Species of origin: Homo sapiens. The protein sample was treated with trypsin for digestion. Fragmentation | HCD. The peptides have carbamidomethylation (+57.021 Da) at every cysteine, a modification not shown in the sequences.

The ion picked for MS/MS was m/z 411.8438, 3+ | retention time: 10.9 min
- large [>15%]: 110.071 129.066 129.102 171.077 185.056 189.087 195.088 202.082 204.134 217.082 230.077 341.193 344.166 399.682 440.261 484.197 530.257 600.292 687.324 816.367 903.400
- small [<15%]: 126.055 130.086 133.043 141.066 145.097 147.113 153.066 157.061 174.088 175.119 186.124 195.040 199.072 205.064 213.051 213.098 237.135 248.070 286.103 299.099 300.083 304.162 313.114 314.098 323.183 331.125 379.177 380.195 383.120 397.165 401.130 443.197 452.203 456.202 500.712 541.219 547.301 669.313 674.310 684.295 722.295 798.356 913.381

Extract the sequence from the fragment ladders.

The neutral mass of the precursor (m/z 411.8438, 3+) is 1232.510 Da.

y series, C-terminal residue first, counted from water plus a proton (19.018):
y1 147.113: +128.095 = K
y2 204.134: +57.021 = G
y3 341.193: +137.059 = H
y4 440.261: +99.068 = V
y5 600.292: +160.031 = C(+57.02)
y6 687.324: +87.032 = S
y7 816.367: +129.043 = E
y8 903.400: +87.033 = S
Whole peptide (MH+) minus the last y ion: 330.12 = a gap, left open

b series, N-terminal residue first, counted from a proton (1.007):
b2 217.082: +216.075 = tentatively D + T, or E + S, order unknown
b3 331.125: +114.043 = N

What the steps support is (216.075 Da)NSESCVHGK; they leave the rest open.

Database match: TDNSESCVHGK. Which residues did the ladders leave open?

216.075: TD, 216.075 by calculation
Calculated mass 1232.509 Da; observed 1232.510 Da.

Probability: 99%
Annotation: y1 +K 147.113, y2 +G 204.134, y3 +H 341.193, y4 +V 440.261, y5 +C 600.292, y6 +S 687.324, y6(2+) 344.166, y7 +E 816.367, y8 +S 903.400, y8(2+) 452.203, b2 +TD 217.082, b3 +N 331.125, y1-H2O 129.102, y1-NH3 130.086, y2-H2O 186.124, y3-H2O 323.183, y6-H2O 669.313, y7-H2O 798.356, y7-H2O(2+) 399.682, y8-H2O(2+) 443.197, y9-NH3(2+) 500.712, b2-H2O 199.072, b3-H2O 313.114, b3-NH3 314.098, b4-NH3 401.130, a2 189.087, internal-NS-CO 174.088, internal-HG 195.088, internal-NS 202.082, internal-DN 230.077, internal-VH 237.135, internal-SC 248.070, internal-CVH 397.165, internal-SCVH 484.197, imm. H 110.071, imm. C(cam) 133.043